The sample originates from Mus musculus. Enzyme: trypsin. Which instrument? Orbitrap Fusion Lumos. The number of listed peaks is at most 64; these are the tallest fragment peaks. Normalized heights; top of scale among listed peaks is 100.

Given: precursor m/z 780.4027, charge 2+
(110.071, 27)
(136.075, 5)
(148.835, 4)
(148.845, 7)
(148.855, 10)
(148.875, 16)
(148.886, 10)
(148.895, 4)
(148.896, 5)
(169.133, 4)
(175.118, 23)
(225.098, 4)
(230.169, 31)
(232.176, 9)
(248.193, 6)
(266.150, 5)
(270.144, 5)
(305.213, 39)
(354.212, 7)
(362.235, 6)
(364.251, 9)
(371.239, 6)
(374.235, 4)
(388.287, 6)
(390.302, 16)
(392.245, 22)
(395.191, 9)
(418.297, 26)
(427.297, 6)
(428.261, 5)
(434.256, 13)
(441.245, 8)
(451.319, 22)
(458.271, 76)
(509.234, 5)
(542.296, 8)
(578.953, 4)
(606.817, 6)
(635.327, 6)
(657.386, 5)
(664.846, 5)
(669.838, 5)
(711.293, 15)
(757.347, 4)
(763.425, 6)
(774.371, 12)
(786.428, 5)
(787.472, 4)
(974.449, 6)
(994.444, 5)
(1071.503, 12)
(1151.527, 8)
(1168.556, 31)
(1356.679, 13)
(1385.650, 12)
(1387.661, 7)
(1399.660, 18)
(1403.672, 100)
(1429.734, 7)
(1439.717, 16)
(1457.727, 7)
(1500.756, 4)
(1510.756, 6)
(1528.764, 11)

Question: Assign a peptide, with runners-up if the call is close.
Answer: [TMTpro]-SPPAENSDSPVR
Confidence: 99%
Not ruled out: n/a

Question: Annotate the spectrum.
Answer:
458.271 y4
305.213 whole tag
1168.556 y11
175.118 y1
392.245 b1
774.371 y7
1071.503 y10
395.191 int. PPAE
364.251 a1
441.245 y4-NH3
1151.527 y11-NH3
354.212 y3-NH3
371.239 y3
974.449 y9
786.428 b5
657.386 b4
509.234 int. PPAEN
266.150 int. PPA
757.347 y7-NH3

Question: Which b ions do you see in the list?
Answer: b1, b4 and b5.

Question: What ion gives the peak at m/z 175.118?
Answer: The ion y1 gives the peak at m/z 175.118; it corresponds to the last residue (R), charge 1+.